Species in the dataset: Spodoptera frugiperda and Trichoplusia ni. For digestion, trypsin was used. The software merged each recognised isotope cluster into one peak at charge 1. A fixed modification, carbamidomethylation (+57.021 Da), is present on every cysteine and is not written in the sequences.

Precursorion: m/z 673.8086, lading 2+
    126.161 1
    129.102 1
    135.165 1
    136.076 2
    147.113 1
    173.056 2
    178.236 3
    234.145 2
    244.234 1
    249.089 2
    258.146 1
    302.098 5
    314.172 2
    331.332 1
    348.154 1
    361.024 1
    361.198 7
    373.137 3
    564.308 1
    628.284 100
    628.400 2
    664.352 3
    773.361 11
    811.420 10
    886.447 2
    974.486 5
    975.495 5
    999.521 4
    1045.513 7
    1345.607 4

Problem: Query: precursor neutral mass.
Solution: Neutral mass: 1345.603 Da; formula: (m/z − 1.00728) × 2.

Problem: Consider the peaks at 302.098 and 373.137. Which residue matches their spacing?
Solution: Gap 71.039: alanine (A), residue mass 71.037.

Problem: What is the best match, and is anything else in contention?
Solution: N(+0.98)GEAYFTDTISK
Confidence: 98%

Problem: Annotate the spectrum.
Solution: 129.102: y1-H2O, 136.076: immonium Y, 147.113: y1, 173.056: b2, 234.145: y2, 302.098: b3, 373.137: b4, 664.352: y6, 811.420: y7, 974.486: y8, 975.495: y8 isotope, 1045.513: y9